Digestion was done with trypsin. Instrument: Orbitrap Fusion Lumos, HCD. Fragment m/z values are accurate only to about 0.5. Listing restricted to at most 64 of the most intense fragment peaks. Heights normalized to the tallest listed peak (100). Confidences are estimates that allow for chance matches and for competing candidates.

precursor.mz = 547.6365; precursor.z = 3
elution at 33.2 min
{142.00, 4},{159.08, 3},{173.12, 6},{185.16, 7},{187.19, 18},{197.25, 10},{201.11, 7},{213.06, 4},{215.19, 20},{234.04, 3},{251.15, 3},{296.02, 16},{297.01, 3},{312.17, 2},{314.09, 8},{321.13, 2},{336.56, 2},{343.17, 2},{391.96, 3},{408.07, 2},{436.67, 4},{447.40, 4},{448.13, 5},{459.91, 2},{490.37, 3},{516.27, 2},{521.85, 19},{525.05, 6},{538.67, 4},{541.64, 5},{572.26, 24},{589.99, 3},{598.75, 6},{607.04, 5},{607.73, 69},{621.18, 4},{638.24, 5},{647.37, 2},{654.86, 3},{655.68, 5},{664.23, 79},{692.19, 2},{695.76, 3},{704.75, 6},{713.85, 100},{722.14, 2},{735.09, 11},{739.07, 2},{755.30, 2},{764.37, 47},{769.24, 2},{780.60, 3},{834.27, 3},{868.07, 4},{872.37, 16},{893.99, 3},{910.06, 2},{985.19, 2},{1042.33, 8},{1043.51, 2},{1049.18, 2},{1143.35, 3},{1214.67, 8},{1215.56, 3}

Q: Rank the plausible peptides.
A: ITVIATGLHNVGGSSSK (firm, 99%)

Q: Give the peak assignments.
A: 713.85 -> y15++ | 664.23 -> y14++ | 607.73 -> y13++ | 764.37 -> y16++ | 572.26 -> y12++ | 215.19 -> b2 | 521.85 -> y11++ | 187.19 -> a2 | 296.02 -> b3-H2O | 872.37 -> y9 | 735.09 -> y8 | 314.09 -> b3 | 1214.67 -> y13 | 1042.33 -> y11 | 638.24 -> b7-H2O | 448.13 -> y5-NH3 | 436.67 -> y9++ | 621.18 -> y7 | 234.04 -> y2 | 1143.35 -> y12 | 408.07 -> y4 | 769.24 -> b8 | 321.13 -> y3 | 1043.51 -> y11 isotope | 985.19 -> y10

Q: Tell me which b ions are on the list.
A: b2, b3 and b8.